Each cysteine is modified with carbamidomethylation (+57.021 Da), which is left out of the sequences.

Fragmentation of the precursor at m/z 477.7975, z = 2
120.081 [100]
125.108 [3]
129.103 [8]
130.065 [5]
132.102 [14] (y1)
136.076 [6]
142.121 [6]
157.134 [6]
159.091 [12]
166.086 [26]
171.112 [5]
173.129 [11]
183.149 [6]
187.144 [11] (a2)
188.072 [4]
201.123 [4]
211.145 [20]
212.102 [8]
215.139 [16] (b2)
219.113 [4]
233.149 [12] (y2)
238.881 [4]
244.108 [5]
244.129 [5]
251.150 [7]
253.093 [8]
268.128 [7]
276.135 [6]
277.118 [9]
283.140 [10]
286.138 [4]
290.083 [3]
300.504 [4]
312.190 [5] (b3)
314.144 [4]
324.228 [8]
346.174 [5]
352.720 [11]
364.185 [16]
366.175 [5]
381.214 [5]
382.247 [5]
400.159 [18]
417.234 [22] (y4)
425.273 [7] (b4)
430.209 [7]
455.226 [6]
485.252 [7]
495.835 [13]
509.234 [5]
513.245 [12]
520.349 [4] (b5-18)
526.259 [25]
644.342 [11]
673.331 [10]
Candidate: LTPLIPSTL, probability 99%
Mods: none; Calculated monoisotopic mass: 953.5797 Da; Precursor error: +0.7 ppm; Explained intensity: 16%; Bonds covered: 6 of 8; Protein match: NADH-ubiquinone oxidoreductase chain 2 (MT-ND2, P03891); Taxon: Homo sapiens; Observed mass: 953.580 Da

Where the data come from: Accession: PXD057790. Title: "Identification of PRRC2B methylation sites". Source species: Homo sapiens. The sample: strain: HEK 293T; extract: chymotrypsin digest. Enzyme used for proteolysis: chymotrypsin. Fragmentation was carried out by HCD, with Q Exactive as the instrument.